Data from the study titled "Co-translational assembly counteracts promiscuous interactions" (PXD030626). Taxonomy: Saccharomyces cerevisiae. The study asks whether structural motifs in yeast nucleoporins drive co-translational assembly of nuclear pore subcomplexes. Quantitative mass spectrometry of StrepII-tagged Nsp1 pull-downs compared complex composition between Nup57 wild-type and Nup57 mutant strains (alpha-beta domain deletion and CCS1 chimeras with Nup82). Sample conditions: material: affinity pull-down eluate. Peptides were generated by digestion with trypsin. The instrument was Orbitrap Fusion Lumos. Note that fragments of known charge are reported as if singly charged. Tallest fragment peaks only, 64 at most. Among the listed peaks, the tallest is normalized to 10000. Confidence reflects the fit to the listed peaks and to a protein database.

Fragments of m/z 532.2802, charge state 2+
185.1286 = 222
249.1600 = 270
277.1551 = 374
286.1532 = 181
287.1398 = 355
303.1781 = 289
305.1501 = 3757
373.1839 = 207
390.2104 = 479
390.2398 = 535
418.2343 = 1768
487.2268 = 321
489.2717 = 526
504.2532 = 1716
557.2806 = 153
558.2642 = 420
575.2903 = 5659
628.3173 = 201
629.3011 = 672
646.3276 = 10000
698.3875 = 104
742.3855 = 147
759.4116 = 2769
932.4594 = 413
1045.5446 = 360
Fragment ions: y3 at 303.1781 | y4 at 390.2104 | y5 at 504.2532 | y6 at 575.2903 | y7 at 646.3276 | y8 at 759.4116 | b2 at 305.1501 | b3 at 418.2343 | b4 at 489.2717 | y3-NH3 at 286.1532 | y4-NH3 at 373.1839 | y5-NH3 at 487.2268 | y6-H2O at 557.2806 | y6-NH3 at 558.2642 | y7-H2O at 628.3173 | y7-NH3 at 629.3011 | y8-NH3 at 742.3855 | b2-H2O at 287.1398 | a2 at 277.1551 | a3 at 390.2398 | internal-LA at 185.1286
Sequence: (+27.99)-IYLAANSGAR
Confidence: high, 85%
Elemental formula: C46H74N14O15; Calculated mass: 1062.5458 Da; Mass error: +0.0 ppm; Share of listed intensity explained: 96%; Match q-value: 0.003; From protein: Acetyl-CoA carboxylase (ACC1, Q00955); Organism: Saccharomyces cerevisiae; Precursor neutral mass: 1062.546 Da